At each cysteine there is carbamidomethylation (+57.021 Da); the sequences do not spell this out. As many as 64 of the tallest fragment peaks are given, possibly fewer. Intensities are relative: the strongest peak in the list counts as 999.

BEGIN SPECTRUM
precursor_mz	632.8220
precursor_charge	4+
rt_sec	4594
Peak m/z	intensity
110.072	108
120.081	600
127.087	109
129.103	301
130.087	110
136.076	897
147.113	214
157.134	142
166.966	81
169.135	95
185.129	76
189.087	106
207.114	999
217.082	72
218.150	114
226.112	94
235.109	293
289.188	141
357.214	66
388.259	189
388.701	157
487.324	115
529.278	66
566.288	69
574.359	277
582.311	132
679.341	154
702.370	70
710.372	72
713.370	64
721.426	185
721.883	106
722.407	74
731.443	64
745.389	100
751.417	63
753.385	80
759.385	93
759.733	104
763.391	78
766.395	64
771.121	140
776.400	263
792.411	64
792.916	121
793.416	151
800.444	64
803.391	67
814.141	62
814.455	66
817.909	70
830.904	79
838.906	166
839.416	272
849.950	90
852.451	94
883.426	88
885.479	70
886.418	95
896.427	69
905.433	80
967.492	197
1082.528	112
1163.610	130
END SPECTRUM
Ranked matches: {"AYETSK(carb)TRFHTPVDMFSVVAAK": "long shot, 35%", "anything else": "likely, 65%"}
Interpreted peaks:
mz,ion
147.113,y(1)
218.150,y(2)
289.188,y(3)
388.259,y(4)
487.324,y(5)
574.359,y(6)
721.426,y(7)
967.492,y(9)
1163.610,y(11)
582.311,y(11) 2+
235.109,b(2)
838.906,b(14) 2+
129.103,y(1)-H2O
130.087,y(1)-NH3
766.395,y(14)-NH3 2+
207.114,a(2)
189.087,internal TS
357.214,internal SVVA
110.072,imm. H
120.081,imm. F
136.076,imm. Y

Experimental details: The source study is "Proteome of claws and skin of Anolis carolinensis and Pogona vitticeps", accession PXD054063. The study covers Anolis carolinensis and Pogona vitticeps. Experimental condition: material: back skin. Proteolysis: trypsin. The spectra come from Orbitrap Exploris 480, and fragmentation was by HCD.